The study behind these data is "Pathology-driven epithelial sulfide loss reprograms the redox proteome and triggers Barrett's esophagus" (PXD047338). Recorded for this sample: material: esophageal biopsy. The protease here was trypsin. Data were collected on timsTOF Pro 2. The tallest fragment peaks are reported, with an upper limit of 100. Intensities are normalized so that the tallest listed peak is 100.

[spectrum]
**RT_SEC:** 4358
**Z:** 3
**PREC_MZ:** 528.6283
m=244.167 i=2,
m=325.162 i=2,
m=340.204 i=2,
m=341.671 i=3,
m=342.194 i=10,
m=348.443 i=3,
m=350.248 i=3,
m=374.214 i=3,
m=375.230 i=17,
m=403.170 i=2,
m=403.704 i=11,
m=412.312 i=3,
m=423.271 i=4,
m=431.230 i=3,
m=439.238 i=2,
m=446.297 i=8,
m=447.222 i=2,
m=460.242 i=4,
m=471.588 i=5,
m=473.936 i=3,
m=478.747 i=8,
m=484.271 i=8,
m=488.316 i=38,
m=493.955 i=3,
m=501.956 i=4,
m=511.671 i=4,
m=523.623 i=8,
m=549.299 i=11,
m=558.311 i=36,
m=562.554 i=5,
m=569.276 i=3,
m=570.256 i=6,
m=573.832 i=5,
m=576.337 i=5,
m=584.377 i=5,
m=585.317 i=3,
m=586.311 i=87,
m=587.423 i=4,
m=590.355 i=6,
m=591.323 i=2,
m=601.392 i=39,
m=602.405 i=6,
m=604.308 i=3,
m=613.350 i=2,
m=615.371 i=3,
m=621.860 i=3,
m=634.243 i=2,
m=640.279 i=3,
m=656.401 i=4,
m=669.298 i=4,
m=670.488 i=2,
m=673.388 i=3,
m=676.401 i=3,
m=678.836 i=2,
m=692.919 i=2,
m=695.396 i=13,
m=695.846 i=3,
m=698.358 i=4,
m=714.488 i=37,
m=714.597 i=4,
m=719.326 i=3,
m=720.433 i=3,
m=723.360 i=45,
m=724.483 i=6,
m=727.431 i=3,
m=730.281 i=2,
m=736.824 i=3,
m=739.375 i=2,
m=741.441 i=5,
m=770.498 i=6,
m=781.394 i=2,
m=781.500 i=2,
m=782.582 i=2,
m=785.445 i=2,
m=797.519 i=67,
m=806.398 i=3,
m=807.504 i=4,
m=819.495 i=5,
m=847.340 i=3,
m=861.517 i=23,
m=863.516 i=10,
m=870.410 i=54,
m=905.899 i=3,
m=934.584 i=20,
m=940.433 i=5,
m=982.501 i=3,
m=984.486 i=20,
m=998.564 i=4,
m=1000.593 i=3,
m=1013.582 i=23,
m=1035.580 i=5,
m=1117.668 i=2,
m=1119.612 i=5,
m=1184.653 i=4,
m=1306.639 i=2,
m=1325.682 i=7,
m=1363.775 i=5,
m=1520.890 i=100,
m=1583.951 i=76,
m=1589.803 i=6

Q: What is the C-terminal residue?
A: That is arginine (R).

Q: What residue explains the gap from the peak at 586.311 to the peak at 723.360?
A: Gap: 137.049 | Match: histidine (H) | Residue mass: 137.059

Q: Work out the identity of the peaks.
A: 325.162 b3-NH3, 342.194 b3, 375.230 y3, 439.238 b4, 488.316 y4, 558.311 a5, 569.276 b5-NH3, 584.377 y5-NH3, 586.311 b5, 601.392 y5, 613.350 y10-NH3(2+), 621.860 y10(2+), 714.488 y6, 723.360 b6, 797.519 y7-CH4SO, 806.398 b7-CH4SO, 861.517 y7, 870.410 b7, 998.564 y8, 1363.775 y12-CH4SO

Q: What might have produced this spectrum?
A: RGQPFHM(+15.99)LLLLSR [very high]

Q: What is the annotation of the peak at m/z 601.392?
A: mz=601.392; ion=y5; description=the last 5 residues (LLLSR), charge 1+